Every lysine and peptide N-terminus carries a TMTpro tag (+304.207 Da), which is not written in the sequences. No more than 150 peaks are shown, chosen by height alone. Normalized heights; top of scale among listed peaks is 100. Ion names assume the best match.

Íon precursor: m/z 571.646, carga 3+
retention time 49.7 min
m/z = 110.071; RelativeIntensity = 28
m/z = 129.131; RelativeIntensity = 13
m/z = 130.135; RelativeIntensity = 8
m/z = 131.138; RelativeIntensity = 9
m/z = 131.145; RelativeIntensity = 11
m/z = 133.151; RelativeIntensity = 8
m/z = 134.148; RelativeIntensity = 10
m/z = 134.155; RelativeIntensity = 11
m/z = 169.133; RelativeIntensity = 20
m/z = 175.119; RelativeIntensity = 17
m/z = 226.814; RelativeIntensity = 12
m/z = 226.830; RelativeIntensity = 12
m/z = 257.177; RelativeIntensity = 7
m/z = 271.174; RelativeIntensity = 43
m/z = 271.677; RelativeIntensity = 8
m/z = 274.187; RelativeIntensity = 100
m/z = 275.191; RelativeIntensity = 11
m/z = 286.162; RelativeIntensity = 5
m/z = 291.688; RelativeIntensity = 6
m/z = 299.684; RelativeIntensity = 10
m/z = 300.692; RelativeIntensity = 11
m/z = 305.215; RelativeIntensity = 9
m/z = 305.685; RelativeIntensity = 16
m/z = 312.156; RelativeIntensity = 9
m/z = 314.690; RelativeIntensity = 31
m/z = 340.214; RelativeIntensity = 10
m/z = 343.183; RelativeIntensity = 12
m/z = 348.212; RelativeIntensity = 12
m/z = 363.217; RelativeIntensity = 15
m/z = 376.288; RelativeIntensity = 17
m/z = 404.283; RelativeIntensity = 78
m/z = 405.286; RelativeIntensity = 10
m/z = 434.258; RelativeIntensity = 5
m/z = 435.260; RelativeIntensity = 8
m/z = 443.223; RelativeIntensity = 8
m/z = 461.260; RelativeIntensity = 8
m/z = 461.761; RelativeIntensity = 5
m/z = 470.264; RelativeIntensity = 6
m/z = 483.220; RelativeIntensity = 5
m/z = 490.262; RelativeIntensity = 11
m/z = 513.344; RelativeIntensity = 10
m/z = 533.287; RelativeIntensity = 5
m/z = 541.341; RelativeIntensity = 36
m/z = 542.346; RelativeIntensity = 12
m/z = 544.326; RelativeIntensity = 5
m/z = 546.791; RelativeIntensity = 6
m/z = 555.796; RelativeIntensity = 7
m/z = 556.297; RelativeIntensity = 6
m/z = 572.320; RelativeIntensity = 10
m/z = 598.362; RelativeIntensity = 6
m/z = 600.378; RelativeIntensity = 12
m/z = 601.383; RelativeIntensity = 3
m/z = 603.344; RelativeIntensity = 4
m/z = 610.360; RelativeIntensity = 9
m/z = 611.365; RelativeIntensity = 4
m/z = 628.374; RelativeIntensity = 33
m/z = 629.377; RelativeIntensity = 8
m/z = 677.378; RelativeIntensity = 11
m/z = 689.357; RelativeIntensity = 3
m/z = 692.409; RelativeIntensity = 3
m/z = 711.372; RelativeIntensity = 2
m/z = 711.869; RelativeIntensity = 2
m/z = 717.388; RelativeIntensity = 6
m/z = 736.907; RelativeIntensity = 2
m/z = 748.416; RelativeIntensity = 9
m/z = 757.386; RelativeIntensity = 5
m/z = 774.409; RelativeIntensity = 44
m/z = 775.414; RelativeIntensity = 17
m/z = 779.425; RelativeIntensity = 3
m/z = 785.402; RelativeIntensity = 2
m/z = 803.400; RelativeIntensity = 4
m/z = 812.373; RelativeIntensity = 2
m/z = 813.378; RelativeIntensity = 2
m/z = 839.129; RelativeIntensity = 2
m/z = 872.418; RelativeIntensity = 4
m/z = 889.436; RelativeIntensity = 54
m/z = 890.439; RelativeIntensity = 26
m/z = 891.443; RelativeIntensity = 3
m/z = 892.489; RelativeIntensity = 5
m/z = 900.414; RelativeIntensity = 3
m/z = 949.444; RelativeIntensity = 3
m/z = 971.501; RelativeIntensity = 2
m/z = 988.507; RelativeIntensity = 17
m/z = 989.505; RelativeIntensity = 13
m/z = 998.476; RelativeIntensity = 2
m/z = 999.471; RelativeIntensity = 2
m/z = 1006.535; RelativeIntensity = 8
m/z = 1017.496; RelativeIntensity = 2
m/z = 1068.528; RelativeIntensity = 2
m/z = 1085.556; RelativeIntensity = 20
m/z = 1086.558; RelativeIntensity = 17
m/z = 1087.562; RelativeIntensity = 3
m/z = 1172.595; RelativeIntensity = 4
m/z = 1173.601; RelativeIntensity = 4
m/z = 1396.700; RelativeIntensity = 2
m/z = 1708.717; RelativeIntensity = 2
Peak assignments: 110.071 Imm-H, 129.131 tag reporter, 130.135 tag reporter, 131.138 tag reporter, 131.145 tag reporter, 133.151 tag reporter, 134.148 tag reporter, 134.155 tag reporter, 175.119 y1, 271.174 b2 2+, 271.677 b2 2+ M+1, 274.187 y2, 275.191 y2 M+1, 305.215 tag ion, 305.685 b3-H2O 2+, 312.156 internal PVD, 314.690 b3 2+, 363.217 b4 2+, 376.288 a1, 404.283 b1, 405.286 b1 M+1, 461.260 b6-H2O 2+, 461.761 b6-H2O 2+ M+1, 470.264 b6 2+, 483.220 internal PVDGN, 490.262 y4, 513.344 a2, 541.341 b2, 542.346 b2 M+1, 546.791 b8-H2O 2+, 555.796 b8 2+, 556.297 b8 2+ M+1, 600.378 a3, 601.383 a3 M+1, 603.344 y5, 610.360 b3-H2O, 611.365 b3-H2O M+1, 628.374 b3, 629.377 b3 M+1, 711.372 b11-H2O 2+, 711.869 b11-H2O 2+ M+1, 717.388 y6, 757.386 y7-NH3, 774.409 y7, 775.414 y7 M+1, 872.418 y8-NH3, 889.436 y8, 890.439 y8 M+1, 891.443 y8 M+2, 988.507 y9, 989.505 y9 M+1, 1068.528 y10-NH3, 1085.556 y10, 1086.558 y10 M+1, 1087.562 y10 M+2, 1172.595 y11, 1173.601 y11 M+1
Best candidate: VHSPVDGNITDVR (99%)
Elemental formula: C67[13C]7H122N20[15N]2O24
Matched intensity: 79%
Taxon: Bdellovibrio bacteriovorus
Stretches of unproven order: T10-D11
Probable second peptide in the scan: IGSDAYNQGLSER/3 at m/z 571.96, with 677.378 b4, 689.357 y6, 748.416 b5, 803.400 y7

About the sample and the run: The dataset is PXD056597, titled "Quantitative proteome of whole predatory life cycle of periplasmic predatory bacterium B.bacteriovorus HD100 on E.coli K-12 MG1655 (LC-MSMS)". The specimen is from Bdellovibrio bacteriovorus HD100. Sample conditions: strain: HD100 and K-12 MG1655; material: cell pellet; genotype: wild type; medium: Ca/HEPES buffer. The digestion used trypsin. These spectra were measured on Orbitrap Fusion Lumos.